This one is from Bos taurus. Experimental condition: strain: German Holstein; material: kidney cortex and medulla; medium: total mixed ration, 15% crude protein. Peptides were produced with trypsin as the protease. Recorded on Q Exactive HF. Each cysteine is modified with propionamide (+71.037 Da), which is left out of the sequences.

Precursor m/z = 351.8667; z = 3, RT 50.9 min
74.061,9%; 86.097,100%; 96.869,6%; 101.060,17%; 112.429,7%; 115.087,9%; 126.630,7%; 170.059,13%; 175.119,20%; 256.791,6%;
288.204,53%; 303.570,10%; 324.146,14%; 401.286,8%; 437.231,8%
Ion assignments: 175.119 y1 +R, 288.204 y2 +L, 401.286 y3 +I, 324.146 b2 +WH, 437.231 b3 +I, 74.061 imm. T, 86.097 imm. L/I
Candidate peptides:
1) WHIDTILR (very strong, 99%)
Modifications: none
Share of listed intensity explained: 73%
Bonds covered: 5 of 7
Source protein: AP-1 complex subunit gamma (AP1G2, F6QYT8)
Species: Bos taurus
Observed mass: 1052.578 Da